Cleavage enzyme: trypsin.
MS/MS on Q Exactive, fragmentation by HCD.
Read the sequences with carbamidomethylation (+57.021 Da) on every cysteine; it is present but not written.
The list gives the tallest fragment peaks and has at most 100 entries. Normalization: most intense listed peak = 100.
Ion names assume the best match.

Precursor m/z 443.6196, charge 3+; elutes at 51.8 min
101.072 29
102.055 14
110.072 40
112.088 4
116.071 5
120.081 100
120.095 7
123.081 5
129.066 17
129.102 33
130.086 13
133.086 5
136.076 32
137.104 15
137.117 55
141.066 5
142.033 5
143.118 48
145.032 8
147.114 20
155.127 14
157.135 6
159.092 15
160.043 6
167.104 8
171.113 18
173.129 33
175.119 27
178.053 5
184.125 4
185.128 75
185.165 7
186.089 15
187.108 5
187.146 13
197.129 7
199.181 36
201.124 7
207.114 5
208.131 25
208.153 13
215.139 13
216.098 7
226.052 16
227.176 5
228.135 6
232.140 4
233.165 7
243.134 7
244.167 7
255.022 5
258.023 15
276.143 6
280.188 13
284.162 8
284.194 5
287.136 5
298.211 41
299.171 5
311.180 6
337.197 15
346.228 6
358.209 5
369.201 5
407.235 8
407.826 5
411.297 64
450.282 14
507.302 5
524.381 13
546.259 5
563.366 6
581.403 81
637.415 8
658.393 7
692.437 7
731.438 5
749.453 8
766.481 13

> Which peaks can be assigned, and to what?
185.13 y1; 298.21 y2; 411.30 y3; 524.38 y4; 581.40 y5; 766.48 y7; 208.15 b2; 337.20 b3; 450.28 b4; 563.37 b5; 692.44 y6-NH3; 749.45 y7-NH3; 299.17 LGQ internal; 101.07 immonium Q; 102.06 immonium E

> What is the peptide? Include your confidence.
AK(+8)ELLGQGLLLR(+10)
How sure: very high

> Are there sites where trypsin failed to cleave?
Count: 0.

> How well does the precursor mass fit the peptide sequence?
From the calculated m/z, 443.6175, an error of +4.8 ppm follows.